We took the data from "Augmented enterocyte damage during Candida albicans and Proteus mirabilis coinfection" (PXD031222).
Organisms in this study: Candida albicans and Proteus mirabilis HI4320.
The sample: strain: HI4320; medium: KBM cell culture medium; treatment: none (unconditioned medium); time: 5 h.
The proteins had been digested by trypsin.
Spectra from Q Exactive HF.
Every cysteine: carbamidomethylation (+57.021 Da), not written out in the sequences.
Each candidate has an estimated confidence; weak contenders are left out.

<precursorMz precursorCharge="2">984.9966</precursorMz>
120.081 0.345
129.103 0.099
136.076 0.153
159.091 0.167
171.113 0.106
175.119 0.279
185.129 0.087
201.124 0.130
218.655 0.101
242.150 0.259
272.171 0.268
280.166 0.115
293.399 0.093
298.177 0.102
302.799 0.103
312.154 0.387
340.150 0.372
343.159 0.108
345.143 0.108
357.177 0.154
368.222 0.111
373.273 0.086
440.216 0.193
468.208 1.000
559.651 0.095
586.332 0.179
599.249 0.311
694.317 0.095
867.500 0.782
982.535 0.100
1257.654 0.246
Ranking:
1. [Gln->pyro-Glu]-QDIQMIFQDPLASLNPR	near certain
Formula: C87H137N23O27S; Mass error: +0.6 ppm; Share of listed intensity explained: 77%; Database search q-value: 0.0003; Taxon: Proteus mirabilis
Matched peaks: 468.208 -> b(4) | 867.500 -> y(8) | 312.154 -> a(3) | 340.150 -> b(3) | 120.081 -> immonium F | 599.249 -> b(5) | 175.119 -> y(1) | 272.171 -> y(2) | 242.150 -> IQ internal | 1257.654 -> y(11) | 440.216 -> a(4) | 586.332 -> y(5) | 357.177 -> DIQ internal | 201.124 -> SL internal | 982.535 -> y(9) | 694.317 -> b(6)-H2O | 185.129 -> LA internal